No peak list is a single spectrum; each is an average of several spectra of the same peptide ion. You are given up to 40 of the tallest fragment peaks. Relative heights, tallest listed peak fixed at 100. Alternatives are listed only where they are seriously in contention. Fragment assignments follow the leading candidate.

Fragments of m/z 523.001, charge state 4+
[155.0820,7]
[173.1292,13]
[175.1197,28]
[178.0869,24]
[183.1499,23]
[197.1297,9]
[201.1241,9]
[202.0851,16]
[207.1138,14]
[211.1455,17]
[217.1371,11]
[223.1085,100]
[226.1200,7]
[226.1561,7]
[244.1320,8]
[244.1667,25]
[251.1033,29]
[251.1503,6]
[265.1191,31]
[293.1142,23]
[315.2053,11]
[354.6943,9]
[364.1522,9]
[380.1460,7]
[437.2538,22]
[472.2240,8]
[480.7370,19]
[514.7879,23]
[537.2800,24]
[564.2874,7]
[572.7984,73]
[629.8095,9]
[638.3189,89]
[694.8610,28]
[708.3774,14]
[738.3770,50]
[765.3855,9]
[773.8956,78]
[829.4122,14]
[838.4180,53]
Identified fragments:
int. SL-CO 173.13
y1 175.12
int. SL 201.12
a2 223.11
b2 251.10
int. LH 251.15
int. YE-CO 265.12
int. YE 293.11
y5²⁺ 354.69
int. YEA 364.15
int. SYE 380.15
y3 437.25
y7-NH3²⁺ 472.22
y7²⁺ 480.74
y8²⁺ 537.28
y9-NH3²⁺ 564.29
y9²⁺ 572.80
y10-NH3²⁺ 629.81
y10²⁺ 638.32
y11²⁺ 694.86
y5 708.38
y12²⁺ 738.38
y13-NH3²⁺ 765.39
y13²⁺ 773.90
y14-H2O²⁺ 829.41
y14²⁺ 838.42
Peptide: YSYEASLMALHDRDVYR
Est. probability: 99%
Theoretical neutral mass: 2087.9735 Da
Matched intensity: 79%
Bonds covered: 12 of 16
Protein's organism: Escherichia coli
Residues the ladder does not order: Y1-S2, H11-D12, R13-D14, V15-Y16

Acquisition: In terms of species, the sample is from Escherichia coli. Fragmentation technique: HCD.